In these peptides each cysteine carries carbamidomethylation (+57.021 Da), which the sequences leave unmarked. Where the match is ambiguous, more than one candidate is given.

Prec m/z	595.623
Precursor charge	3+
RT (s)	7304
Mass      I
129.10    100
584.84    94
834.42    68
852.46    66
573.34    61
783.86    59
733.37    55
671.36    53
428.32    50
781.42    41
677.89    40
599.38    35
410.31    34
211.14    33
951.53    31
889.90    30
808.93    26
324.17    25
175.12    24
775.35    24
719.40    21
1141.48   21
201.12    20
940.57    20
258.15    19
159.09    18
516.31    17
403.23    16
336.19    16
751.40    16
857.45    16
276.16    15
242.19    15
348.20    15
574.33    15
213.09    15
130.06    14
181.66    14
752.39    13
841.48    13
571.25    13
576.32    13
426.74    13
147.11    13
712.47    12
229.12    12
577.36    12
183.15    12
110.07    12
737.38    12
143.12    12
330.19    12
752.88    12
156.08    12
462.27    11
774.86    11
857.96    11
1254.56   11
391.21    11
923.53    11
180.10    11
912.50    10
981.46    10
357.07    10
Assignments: H immonium at 110.07, y1 at 156.08, W immonium at 159.09, y3 at 324.17, y6^2 at 336.19, y6 at 671.36, y8 at 841.48, y9 at 912.50
Plausible peptides:
1. WAGQDEWAAVPLHPAH, strong
Calculated mass: 1783.8431 Da | Bond coverage: 5 of 15 | Protein's organism: Mycobacterium tuberculosis | Measured neutral mass: 1783.847 Da
Looks chimeric with: APLLRDDAVTCGLIDR, charge 3, m/z 595.65; its peaks: y1 at 175.12, y3 at 403.23, y5 at 573.34, y6 at 733.37, b7 at 781.42, y7 at 834.42, b8 at 852.46, b9 at 951.53

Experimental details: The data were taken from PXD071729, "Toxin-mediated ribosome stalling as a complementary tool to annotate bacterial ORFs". Taxon: Mycobacterium tuberculosis H37Rv. Digestion protease: trypsin. The peptides were measured on Orbitrap Eclipse.